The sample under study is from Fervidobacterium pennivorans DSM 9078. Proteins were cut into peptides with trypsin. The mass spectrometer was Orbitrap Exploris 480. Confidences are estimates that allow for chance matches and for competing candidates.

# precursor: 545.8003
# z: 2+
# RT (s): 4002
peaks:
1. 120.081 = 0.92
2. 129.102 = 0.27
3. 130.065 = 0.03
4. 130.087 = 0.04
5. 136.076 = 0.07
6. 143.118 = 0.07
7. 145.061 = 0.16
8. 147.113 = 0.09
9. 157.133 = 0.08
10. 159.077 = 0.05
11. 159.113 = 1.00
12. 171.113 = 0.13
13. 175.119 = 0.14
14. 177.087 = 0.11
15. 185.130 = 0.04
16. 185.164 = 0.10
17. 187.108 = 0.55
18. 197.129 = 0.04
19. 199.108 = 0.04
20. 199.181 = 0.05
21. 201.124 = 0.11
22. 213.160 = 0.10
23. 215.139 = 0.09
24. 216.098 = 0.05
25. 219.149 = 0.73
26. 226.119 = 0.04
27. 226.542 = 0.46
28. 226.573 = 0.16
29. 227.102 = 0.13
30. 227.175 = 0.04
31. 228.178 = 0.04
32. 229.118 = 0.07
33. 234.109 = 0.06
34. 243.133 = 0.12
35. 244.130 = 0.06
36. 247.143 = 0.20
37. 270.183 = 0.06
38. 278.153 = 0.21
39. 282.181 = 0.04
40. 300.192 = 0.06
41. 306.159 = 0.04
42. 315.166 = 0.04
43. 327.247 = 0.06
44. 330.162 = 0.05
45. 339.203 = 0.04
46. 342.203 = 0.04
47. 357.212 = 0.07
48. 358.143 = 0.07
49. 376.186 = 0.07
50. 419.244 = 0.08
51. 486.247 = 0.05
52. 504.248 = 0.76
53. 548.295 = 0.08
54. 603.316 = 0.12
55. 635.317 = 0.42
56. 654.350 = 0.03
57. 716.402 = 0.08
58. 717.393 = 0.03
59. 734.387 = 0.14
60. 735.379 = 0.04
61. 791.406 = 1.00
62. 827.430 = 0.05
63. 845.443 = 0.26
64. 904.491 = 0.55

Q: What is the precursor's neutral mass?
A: It comes to 1089.586 Da, via (m/z − 1.00728) × 2.

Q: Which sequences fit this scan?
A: SVIGVSELMR (confidence 99%)

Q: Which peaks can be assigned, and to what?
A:
a2	159.113
y1	175.119
b2	187.108
internal GVS-H2O	226.119
internal GVS	244.130
internal VIG	270.183
b3-H2O	282.181
b3	300.192
y2	306.159
b4-H2O	339.203
b4	357.212
y3	419.244
y5	635.317
b7-H2O	654.350
y6	734.387
y7	791.406
y8	904.491

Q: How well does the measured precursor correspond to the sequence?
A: We calculate m/z 545.7999, so the error is +0.7 ppm.